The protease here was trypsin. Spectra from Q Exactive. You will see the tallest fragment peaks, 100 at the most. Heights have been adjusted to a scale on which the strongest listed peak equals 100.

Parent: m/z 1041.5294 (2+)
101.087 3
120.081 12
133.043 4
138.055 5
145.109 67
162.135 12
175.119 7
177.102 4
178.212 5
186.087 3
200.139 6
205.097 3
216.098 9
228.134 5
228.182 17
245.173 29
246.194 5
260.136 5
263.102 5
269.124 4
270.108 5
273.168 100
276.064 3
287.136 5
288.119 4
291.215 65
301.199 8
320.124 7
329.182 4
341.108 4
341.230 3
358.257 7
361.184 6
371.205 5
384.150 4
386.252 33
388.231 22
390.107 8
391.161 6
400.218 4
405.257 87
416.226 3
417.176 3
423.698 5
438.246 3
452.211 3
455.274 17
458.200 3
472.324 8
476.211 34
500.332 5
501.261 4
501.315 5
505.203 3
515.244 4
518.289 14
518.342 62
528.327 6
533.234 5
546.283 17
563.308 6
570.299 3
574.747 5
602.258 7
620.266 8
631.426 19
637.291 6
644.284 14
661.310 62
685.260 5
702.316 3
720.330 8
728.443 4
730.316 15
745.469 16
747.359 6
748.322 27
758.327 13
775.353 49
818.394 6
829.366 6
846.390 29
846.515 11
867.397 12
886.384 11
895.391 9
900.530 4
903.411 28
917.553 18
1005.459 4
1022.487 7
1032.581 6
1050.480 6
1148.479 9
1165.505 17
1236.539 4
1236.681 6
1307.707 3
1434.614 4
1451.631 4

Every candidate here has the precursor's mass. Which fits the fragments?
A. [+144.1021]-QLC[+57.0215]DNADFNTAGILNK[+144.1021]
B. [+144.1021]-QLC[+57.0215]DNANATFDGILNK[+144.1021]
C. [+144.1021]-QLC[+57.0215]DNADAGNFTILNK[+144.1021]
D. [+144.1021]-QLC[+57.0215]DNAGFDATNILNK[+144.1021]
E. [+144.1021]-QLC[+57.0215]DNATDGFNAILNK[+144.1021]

Selected: D, [+144.1021]-QLC[+57.0215]DNAGFDATNILNK[+144.1021]. Matched b and y ion counts: 13 for A, 13 for B, 13 for C, 21 for D and 13 for E.

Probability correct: 0.99
Peak identities: 273.168 b1; 405.257 y2; 145.109 tag ion; 291.215 y1; 661.310 b4; 518.342 y3; 775.353 b5; 386.252 b2; 846.390 b6; 245.173 a1; 903.411 b7; 388.231 y2-17; 631.426 y4; 917.553 y7; 1165.505 b9; 546.283 b3; 745.469 y5; 644.284 b4-17; 518.289 a3; 758.327 b5-17; 120.081 F immonium; 846.515 y6; 886.384 b7-17; 1148.479 b9-17; 216.098 TN internal; 390.107 C[+57.0215]DN internal; 320.124 GFD internal; 1022.487 a8; 358.257 a2; 1032.581 y8; 200.139 NI-28 internal; 1050.480 b8; 1236.681 y10; 818.394 a6; 391.161 AGFD internal; 829.366 b6-17; 747.359 a5; 263.102 FD internal; 270.108 DAT-18 internal; 287.136 ATN internal; 228.134 NI internal; 500.332 y3-18; 501.315 y3-17; 329.182 TNI internal; 400.218 ATNI internal; 1434.614 b12-17; 133.043 C(cam) immonium; 900.530 y7-17; 1236.539 b10; 269.124 ATN-18 internal; 728.443 y5-17; 1451.631 b12; 177.102 GF-28 internal; 288.119 DAT internal; 186.087 NA internal; 276.064 C[+57.0215]D internal; 1307.707 y11; 205.097 GF internal